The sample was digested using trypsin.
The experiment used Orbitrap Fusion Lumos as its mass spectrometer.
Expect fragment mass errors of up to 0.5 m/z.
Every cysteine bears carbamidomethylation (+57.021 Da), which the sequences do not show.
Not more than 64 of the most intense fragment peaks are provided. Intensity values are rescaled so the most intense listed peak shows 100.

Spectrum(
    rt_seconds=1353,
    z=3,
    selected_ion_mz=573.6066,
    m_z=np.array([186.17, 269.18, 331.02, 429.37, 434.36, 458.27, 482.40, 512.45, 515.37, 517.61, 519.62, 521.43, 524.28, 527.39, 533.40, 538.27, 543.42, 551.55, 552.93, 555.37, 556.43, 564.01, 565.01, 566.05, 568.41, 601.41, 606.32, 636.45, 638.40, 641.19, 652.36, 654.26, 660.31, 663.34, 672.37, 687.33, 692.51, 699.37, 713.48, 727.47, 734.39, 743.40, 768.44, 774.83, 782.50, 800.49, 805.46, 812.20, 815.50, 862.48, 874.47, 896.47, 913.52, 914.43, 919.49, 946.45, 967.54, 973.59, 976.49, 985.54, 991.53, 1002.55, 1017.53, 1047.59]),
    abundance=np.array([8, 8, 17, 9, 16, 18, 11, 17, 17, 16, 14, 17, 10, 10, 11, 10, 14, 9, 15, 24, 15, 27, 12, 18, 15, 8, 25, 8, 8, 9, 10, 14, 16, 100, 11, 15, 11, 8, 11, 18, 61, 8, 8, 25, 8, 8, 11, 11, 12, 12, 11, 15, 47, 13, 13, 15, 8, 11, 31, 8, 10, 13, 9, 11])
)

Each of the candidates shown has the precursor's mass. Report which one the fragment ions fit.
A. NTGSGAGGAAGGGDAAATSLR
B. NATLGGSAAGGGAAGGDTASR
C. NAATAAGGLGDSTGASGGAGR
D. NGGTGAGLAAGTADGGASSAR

NATLGGSAAGGGAAGGDTASR, labeled B.

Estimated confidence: 99%
Fragment annotation:
mz,ion
186.17,b2
269.18,b3-H2O
429.37,b11(2+)
434.36,y4
524.28,y13(2+)
601.41,b7
606.32,y6
660.31,y17(2+)
663.34,y7
672.37,b8
734.39,y8
743.40,b9
782.50,b10-H2O
800.49,b10
805.46,y9
862.48,y10
896.47,b12-H2O
919.49,y11
967.54,b13-H2O
976.49,y12
985.54,b13
1047.59,y13